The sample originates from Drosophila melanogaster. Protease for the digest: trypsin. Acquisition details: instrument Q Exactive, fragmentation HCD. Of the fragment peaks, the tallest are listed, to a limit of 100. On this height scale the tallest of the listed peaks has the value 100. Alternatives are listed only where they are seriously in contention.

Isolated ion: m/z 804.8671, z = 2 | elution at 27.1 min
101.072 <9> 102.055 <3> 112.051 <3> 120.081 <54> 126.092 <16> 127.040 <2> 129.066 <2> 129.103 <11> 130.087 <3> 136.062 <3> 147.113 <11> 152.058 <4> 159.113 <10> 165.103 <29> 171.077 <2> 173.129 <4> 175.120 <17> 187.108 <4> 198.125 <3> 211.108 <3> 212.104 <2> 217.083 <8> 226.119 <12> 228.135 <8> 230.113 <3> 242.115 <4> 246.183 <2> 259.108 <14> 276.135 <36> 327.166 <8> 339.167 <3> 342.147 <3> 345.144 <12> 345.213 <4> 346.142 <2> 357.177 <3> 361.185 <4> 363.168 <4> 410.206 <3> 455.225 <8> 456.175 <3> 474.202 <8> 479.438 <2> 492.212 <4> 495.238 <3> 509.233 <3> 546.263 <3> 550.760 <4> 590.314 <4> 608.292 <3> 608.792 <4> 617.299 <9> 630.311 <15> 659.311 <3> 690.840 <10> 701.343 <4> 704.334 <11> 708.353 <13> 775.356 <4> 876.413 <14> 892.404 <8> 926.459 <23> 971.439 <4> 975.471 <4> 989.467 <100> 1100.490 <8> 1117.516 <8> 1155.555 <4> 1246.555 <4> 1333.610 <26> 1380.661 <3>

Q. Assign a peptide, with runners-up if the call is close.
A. FQSEQPSTSANAADR
P(correct): 0.99

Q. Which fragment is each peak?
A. 989.467 y(10); 120.081 immonium F; 276.135 b(2); 1333.610 y(13); 175.120 y(1); 259.108 b(2)-NH3; 226.119 internal QP; 345.144 internal QSE; 704.334 y(7); 617.299 y(6); 101.072 immonium Q; 217.083 internal SE; 1100.490 y(11)-NH3; 892.404 y(9); 1117.516 y(11); 474.202 b(4)-H2O; 1246.555 y(12); 363.168 b(3); 550.760 y(11)-NH3^2; 492.212 b(4); 971.439 y(10)-H2O; 361.185 y(3); 102.055 immonium E; 198.125 internal QP-CO; 546.263 y(5); 495.238 y(10)^2; 346.142 b(3)-NH3

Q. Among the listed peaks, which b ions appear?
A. b2, b3 and b4.